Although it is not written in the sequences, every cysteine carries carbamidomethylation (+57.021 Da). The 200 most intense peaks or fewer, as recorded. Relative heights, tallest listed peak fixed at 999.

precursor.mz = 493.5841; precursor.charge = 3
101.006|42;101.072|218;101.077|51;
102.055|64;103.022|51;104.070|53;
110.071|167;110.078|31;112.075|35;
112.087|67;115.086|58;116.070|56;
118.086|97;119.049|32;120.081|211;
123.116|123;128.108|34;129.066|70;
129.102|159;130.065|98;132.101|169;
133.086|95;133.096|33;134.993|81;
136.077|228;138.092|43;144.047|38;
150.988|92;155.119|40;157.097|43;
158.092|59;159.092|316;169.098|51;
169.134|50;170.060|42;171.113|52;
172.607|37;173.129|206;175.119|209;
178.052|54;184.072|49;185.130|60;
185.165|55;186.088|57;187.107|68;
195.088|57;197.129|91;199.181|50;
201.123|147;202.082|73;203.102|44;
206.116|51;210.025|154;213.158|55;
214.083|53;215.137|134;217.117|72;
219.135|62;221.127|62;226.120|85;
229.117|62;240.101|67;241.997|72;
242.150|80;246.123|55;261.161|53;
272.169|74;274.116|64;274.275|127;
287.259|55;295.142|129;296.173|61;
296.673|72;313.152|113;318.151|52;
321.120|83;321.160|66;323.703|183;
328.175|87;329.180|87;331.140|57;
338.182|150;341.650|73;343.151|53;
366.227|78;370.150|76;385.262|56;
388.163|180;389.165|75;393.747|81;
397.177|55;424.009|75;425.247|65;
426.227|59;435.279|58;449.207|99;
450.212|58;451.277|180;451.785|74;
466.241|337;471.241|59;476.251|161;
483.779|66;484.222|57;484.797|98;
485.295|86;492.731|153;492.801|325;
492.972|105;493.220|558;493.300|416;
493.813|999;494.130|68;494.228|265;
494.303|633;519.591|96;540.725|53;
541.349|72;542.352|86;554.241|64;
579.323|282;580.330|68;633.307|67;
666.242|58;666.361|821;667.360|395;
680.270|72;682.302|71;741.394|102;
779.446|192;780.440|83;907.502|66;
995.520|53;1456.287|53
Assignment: NSWPSQISLQYR
Probability: 99%
Close rivals: nothing close
Modified residues: none | Formula: C66H99N19O20 | Calculated monoisotopic mass: 1477.7314 Da | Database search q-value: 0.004 | Protein: Chymotrypsin-like elastase family member 1 (CELA1, Q9UNI1) | Location: 28-39 | Species: Homo sapiens | Measured neutral mass: 1477.730 Da | Order not fixed by the main ion series: N1-S2, P4-S5
Annotated peaks:
immonium Q 101.072
immonium R-17 112.087
immonium Y 136.077
y1-17 158.092
immonium W 159.092
y1 175.119
b2-18 184.072
b2 202.082
PSQ-18 internal 295.142
PSQ internal 313.152
y2-17 321.160
SQI internal 329.180
y2 338.182
b3-18 370.150
b3 388.163
b3 iso1 389.165
y3 466.241
b5-18 554.241
y4 579.323
y4 iso1 580.330
y5 666.361
y5 iso1 667.360
b6-18 682.302
y6 779.446
y7 907.502

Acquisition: Species sampled: Homo sapiens. The study assesses protamine isoforms and post-translational modifications in human sperm to find how they differ in infertile men with reduced sperm motility or low sperm count. Sperm from fertile normozoospermic men, infertile asthenozoospermic men and infertile oligoasthenoteratozoospermic men were analysed by top-down and bottom-up LC-MS. These bottom-up runs digest gel-isolated protamine bands with trypsin, chymotrypsin or elastase. Hypotonic sperm lysis, reduction/alkylation, HCl acid extraction and TCA precipitation of protamines; SDS-PAGE protamine 1/2 bands digested with trypsin, chymotrypsin or elastase; nanoLC C18 30 min gradient, Orbitrap Fusion Lumos data-dependent MS/MS. Recorded for this sample: material: sperm; extract: acid-extracted protamines, gel bands of protamine 1 and 2. Proteins were digested with trypsin. Acquisition instrument: Orbitrap Fusion Lumos.